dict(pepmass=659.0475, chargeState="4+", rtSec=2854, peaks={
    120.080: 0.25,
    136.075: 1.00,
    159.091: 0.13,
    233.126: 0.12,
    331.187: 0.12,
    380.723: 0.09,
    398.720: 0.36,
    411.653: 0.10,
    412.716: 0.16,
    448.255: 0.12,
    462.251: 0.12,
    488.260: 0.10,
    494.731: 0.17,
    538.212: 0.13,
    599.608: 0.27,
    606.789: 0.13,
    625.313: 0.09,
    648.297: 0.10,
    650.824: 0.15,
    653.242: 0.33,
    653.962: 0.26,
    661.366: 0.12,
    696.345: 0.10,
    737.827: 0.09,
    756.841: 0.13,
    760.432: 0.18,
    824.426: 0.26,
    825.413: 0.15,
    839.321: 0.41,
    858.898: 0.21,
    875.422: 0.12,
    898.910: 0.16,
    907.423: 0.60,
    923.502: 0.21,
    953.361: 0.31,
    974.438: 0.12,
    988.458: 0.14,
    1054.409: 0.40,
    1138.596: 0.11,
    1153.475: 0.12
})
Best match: TC[+57.0215]LHYLGEFGED[-18.0106]QIYEAHQQGR
Certainty: 0.25
Lower-ranked matches: TC[+57.0215]LHYLGEFGE[-18.0106]DQIYEAHQQGR 0.15
The site of the modification is ambiguous.
Measured neutral mass: 2632.161 Da
Assigned peaks under the best match: 136.075 = immonium Y, 120.080 = immonium F, 494.731 = y8++, 988.458 = y8+, 606.789 = y10-NH3++, 756.841 = y13++, 974.438 = b8+, 488.260 = y4+, 696.345 = y6+, 625.313 = y5+

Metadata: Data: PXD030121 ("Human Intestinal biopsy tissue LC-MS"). Biological source: Homo sapiens. Conditions of this sample: material: colon biopsy tissue; clinical group: severe ulcerative colitis; treatment: none (no infliximab history). For digestion, trypsin was used. Tandem mass spectra were obtained on Orbitrap Exploris 480 by means of HCD fragmentation.